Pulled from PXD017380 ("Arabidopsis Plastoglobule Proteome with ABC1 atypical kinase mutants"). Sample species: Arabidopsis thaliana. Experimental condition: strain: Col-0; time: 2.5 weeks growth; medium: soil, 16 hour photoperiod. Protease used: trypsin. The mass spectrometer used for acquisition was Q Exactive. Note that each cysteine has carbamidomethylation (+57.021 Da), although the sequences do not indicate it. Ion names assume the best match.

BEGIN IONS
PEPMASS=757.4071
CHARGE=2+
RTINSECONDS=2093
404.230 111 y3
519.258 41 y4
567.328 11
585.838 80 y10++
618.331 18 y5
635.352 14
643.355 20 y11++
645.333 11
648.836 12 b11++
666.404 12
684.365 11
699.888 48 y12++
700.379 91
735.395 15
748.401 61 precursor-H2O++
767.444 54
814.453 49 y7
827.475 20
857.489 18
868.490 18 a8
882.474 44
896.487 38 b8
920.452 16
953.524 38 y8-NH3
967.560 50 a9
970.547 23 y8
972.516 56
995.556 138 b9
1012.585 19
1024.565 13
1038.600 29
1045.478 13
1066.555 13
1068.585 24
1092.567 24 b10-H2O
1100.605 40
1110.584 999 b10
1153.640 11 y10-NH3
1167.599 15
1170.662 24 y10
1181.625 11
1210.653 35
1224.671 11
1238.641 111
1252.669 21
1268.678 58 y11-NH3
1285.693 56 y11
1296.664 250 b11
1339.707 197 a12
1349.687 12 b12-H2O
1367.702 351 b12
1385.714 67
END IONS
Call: DLDTVRPVVDWAK, 99%
Modified residues: none
Precursor error: +4.0 ppm
Explained intensity: 77%
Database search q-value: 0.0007
Measured neutral mass: 1512.800 Da
Order not shown by the fragments: T4-V5, P7-V8